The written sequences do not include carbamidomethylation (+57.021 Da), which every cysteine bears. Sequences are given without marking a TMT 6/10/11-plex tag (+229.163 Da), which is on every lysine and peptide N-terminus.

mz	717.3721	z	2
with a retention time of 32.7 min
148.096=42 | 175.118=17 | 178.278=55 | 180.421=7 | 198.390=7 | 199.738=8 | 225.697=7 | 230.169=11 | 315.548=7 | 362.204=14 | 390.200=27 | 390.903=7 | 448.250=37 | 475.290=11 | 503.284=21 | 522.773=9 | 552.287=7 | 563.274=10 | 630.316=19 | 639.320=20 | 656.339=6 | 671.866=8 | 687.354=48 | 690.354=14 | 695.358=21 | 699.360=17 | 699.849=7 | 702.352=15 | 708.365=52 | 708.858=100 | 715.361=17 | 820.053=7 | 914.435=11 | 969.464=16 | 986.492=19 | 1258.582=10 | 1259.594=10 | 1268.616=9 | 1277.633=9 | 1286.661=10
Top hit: CLPDRDTATR
Assignment confidence: 99%
Modifications: only the fixed ones | Calculated monoisotopic mass: 1432.7296 Da | Matched intensity: 54% | Cleavages seen: 6 of 9 | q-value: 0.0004 | From protein: Prothrombin (F2, A0A8C0PX10) | Measured neutral mass: 1432.730 Da | Termini: one end was not made by the enzyme | Residues whose order the peaks leave open: P3-D4, T7-T9
What each peak is:
148.096=42 "none" | 175.118=17 "y1+" | 178.278=55 "none" | 180.421=7 "none" | 198.390=7 "none" | 199.738=8 "none" | 225.697=7 "none" | 230.169=11 "intact tag" | 315.548=7 "none" | 362.204=14 "a1+" | 390.200=27 "b1+" | 390.903=7 "none" | 448.250=37 "y4+" | 475.290=11 "a2+" | 503.284=21 "b2+" | 522.773=9 "y9++" | 552.287=7 "none" | 563.274=10 "y5+" | 630.316=19 "b9++" | 639.320=20 "none" | 656.339=6 "none" | 671.866=8 "none" | 687.354=48 "none" | 690.354=14 "none" | 695.358=21 "none" | 699.360=17 "none" | 699.849=7 "none" | 702.352=15 "y6-NH3+" | 708.365=52 "prec-H2O++" | 708.858=100 "prec-NH3++" | 715.361=17 "b4+" | 820.053=7 "none" | 914.435=11 "y8-NH3+" | 969.464=16 "b6-NH3+" | 986.492=19 "b6+" | 1258.582=10 "none" | 1259.594=10 "none" | 1268.616=9 "none" | 1277.633=9 "none" | 1286.661=10 "none"

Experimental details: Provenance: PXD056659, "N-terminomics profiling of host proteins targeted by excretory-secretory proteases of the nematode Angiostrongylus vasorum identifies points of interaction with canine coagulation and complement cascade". Species listed for the study: Canis lupus familiaris and Angiostrongylus vasorum. Experimental condition: material: serum; health: healthy; tmt channels: Angiostrongylus vasorum ESP-treated and PBS control, 5 dogs each; extract: post-polymer N-terminal peptides (TAILS). Protein digestion was performed with trypsin. Tandem mass spectra were obtained on Orbitrap Fusion Lumos by means of HCD fragmentation.